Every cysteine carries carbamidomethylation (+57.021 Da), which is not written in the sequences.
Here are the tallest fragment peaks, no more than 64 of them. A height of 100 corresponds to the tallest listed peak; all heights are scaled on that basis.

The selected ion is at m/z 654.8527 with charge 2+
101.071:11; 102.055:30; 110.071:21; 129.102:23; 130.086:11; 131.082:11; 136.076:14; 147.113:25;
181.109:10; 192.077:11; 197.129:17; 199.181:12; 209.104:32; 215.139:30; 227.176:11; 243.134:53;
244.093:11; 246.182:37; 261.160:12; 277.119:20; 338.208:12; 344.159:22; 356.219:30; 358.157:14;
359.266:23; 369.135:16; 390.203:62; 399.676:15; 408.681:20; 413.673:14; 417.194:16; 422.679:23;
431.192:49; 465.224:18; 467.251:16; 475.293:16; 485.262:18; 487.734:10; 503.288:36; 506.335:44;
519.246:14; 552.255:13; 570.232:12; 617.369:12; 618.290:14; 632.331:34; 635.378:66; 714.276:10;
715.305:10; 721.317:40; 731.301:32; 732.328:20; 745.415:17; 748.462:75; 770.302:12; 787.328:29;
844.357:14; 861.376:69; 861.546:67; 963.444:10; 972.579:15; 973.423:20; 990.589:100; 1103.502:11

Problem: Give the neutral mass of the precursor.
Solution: (m/z − 1.00728) × 2 = 1307.691 Da.

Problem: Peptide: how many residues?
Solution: 10 residues long.

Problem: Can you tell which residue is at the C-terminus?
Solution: Lysine (K)

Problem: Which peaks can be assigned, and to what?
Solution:
* 147.11 = y1
* 246.18 = y2
* 261.16 = b2
* 390.20 = b3
* 503.29 = b4
* 129.10 = y1-H2O
* 130.09 = y1-NH3
* 475.29 = a4
* 102.06 = immonium E
* 110.07 = immonium H
* 136.08 = immonium Y

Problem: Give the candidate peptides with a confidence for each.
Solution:
  FLEIIM[+15.9949]HYVK | confident

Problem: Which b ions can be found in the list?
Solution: b2, b3 and b4.

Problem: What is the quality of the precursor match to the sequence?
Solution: m/z calculated: 654.8547. Resulting error: -3.0 ppm.